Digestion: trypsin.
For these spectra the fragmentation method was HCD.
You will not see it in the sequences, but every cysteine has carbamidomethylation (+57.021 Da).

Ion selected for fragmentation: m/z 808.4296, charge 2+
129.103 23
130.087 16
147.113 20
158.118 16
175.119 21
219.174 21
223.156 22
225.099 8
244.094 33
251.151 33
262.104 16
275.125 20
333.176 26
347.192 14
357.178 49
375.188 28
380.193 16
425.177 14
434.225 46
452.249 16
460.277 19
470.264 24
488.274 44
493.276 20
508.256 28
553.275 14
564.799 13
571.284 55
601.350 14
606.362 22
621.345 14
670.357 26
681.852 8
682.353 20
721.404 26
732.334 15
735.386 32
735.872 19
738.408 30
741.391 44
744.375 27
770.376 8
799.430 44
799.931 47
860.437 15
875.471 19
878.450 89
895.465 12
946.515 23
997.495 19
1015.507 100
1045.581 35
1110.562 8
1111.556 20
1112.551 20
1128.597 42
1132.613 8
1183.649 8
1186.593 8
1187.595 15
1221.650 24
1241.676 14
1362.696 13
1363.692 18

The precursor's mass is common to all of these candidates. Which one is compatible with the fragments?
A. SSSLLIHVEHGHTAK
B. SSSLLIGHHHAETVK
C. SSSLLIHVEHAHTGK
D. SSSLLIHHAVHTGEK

D, SSSLLIHHAVHTGEK. Counting the matched b and y ions gives 15 for A, 13 for B, 15 for C and 23 for D.

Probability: 99%
What each peak is: y(1)+ +K 147.113, y(3)+ +GE 333.176, y(4)+ +T 434.225, y(5)+ +H 571.284, y(6)+ +V 670.357, y(7)+ +A 741.391, y(8)+ +H 878.450, y(9)+ +H 1015.507, y(9)++ 508.256, y(10)+ +I 1128.597, y(10)++ 564.799, y(11)+ +L 1241.676, y(11)++ 621.345, y(13)++ +SL 721.404, b(3)+ +SSS 262.104, b(4)+ +L 375.188, b(5)+ +L 488.274, b(6)+ +I 601.350, b(7)+ +H 738.408, b(8)+ +H 875.471, b(9)+ +A 946.515, b(10)+ +V 1045.581, b(14)++ 735.386, y(1)-H2O+ 129.103, y(1)-NH3+ 130.087, y(5)-H2O+ 553.275, y(8)-H2O+ 860.437, y(9)-H2O+ 997.495, y(10)-NH3+ 1111.556, b(3)-H2O+ 244.094, b(4)-H2O+ 357.178, b(5)-H2O+ 470.264, a(4)+ 347.192, a(5)+ 460.277, prec-H2O++ 799.430, prec-NH3++ 799.931, internal IH-CO 223.156, internal IH 251.151, internal HH 275.125, internal HTGE 425.177, y(10)-NH3+ isotope 1112.551